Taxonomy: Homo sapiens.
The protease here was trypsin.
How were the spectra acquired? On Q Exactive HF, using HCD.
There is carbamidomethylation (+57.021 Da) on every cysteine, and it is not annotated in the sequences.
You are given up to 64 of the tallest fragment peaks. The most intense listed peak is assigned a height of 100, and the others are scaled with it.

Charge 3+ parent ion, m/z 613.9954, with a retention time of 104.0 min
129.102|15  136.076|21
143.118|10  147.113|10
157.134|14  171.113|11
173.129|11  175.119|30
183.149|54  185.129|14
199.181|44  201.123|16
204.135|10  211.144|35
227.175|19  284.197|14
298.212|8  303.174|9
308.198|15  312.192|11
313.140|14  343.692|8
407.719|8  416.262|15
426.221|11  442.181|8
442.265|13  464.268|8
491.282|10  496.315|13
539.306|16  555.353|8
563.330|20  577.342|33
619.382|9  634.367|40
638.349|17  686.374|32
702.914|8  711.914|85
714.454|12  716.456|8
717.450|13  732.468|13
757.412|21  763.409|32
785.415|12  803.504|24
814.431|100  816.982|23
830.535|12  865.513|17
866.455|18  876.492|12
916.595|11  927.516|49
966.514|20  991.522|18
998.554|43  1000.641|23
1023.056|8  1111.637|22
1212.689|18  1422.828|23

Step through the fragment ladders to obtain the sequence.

The precursor sits at m/z 613.9954 with charge 3+, so the neutral mass is 1838.964 Da.

Reading from the C-terminal end, the y series starts at water plus a proton (19.018):
y1 175.119: +156.101 = R
y2 303.174: +128.055 = Q
y3 416.262: +113.088 = L/I
y4 563.330: +147.068 = F
y5 634.367: +71.037 = A
y6 763.409: +129.042 = E
y7 876.492: +113.083 = L/I
y8 991.522: +115.030 = D
Subtracting the last y ion from MH+: 848.45 = unidentified residues

With a proton (1.007) as the starting point, the b ladder from the N-terminus reads:
b2 171.113: +170.106 = a gap (could be A + V, or G + L/I, in either order)
b3 284.197: +113.084 = L/I
b5 442.265: +158.068 = a gap (could be A + S, or G + T, in either order)
b6 555.353: +113.088 = L/I

Given the precursor mass, the b ion at 555.353 and the y ion at 991.522 break bonds that are 294.10 apart: a gap (could be F + M(+15.99), or M + Y, in either order)

Sequence with mass gaps: {170.106}L{158.068}L{294.10}DLEAFLQR. Any L could be I.

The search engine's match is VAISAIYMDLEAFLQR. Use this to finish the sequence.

170.106 Da is VA, whose residues add up to 170.106.
158.068 Da is SA, whose residues add up to 158.069.
294.10 Da is YM, whose residues add up to 294.104.
The peptide's calculated mass is 1838.960 Da.

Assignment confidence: very high, 99%
Interpreted peaks: 136.076 imm Y, 143.118 a2, 171.113 b2, 175.119 y1, 284.197 b3, 303.174 y2, 416.262 y3, 442.265 b5, 555.353 b6, 563.330 y4, 634.367 y5, 763.409 y6, 876.492 y7, 991.522 y8